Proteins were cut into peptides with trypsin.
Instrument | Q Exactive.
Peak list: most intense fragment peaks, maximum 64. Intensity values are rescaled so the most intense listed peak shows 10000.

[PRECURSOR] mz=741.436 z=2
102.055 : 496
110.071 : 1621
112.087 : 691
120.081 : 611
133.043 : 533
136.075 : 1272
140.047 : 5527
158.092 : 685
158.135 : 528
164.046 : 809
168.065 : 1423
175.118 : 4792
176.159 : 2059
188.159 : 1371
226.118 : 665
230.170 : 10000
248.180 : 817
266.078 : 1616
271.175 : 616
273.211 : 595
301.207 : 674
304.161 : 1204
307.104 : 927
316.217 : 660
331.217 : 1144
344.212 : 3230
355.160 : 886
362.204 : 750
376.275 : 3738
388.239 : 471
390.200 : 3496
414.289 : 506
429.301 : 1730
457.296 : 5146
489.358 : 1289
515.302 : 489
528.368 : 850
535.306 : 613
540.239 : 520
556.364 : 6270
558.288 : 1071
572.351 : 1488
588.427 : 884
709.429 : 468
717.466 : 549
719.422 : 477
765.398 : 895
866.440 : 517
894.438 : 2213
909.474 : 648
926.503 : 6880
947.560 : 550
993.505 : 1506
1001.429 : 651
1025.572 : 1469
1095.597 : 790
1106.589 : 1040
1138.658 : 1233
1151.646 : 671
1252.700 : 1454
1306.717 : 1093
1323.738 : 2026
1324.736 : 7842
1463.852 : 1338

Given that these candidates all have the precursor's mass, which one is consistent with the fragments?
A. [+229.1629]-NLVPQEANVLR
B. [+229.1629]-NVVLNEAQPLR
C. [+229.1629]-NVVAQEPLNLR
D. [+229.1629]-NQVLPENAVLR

The answer is A. Compare the matched b and y ions: 9 for A, 3 for B, 3 for C and 5 for D.

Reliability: secure, 99%
What each peak is:
ion	m/z
imm. E	102.055
imm. R-NH3	112.087
y1-NH3	158.092
y1	175.118
cleaved tag	230.170
y2-NH3	271.175
a1	316.217
b1	344.212
PQE internal	355.160
a2	429.301
b2	457.296
a3	528.368
PQEAN internal	540.239
b3	556.364
y5	572.351
y8-NH3	909.474
y8	926.503
y9	1025.572
b8	1095.597
y10	1138.658